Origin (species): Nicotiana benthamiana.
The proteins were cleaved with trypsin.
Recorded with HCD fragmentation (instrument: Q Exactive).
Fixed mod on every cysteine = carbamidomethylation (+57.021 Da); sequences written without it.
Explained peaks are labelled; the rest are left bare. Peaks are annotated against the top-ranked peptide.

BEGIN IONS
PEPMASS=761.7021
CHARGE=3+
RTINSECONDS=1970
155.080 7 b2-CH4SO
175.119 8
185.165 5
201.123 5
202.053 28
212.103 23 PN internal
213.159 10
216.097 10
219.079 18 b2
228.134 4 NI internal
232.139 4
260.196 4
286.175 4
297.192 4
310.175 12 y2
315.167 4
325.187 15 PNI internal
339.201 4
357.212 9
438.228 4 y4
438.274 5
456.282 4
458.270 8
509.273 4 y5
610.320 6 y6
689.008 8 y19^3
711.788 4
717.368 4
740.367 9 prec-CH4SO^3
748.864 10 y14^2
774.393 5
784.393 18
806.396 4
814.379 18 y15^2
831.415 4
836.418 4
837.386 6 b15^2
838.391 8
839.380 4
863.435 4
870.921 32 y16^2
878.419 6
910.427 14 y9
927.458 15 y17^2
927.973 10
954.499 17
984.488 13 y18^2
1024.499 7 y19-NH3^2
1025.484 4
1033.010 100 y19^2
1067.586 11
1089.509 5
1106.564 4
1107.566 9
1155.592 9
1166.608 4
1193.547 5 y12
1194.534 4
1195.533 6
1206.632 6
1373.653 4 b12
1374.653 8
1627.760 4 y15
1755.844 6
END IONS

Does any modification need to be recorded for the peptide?
The answer is yes: oxidation on M2.

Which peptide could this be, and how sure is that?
{"AM(+15.99)PNILMFRPADGNETAGAYK": "99%"}